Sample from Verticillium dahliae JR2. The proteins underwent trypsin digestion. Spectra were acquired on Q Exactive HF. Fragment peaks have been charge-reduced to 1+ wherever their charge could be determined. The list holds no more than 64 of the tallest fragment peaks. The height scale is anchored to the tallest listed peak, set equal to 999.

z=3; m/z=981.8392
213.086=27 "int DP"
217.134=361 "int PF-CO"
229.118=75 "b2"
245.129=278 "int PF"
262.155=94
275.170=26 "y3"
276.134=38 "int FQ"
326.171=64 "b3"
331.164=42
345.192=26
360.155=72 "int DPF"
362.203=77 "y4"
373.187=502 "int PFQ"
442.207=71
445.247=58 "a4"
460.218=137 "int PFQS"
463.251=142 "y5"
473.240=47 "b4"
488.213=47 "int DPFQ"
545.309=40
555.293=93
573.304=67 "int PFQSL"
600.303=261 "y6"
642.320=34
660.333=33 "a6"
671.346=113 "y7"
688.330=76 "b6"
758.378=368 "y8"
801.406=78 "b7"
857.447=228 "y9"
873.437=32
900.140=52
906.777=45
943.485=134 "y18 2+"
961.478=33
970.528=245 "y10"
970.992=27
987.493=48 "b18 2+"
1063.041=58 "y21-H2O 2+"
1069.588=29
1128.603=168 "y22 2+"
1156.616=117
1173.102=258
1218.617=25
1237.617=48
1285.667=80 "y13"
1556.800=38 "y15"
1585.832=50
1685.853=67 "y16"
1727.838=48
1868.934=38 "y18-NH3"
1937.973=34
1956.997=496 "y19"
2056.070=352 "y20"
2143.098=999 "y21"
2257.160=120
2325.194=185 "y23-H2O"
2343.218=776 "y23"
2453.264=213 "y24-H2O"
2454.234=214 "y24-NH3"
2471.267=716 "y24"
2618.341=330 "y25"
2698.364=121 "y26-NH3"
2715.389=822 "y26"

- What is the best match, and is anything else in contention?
  LDPFQSLSVASIERDESVLVSAHTSAGK
Confidence: 99%

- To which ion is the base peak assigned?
  m/z 2143.098 = y21; the last 21 residues (SVASIERDESVLVSAHTSAGK), charge 1+.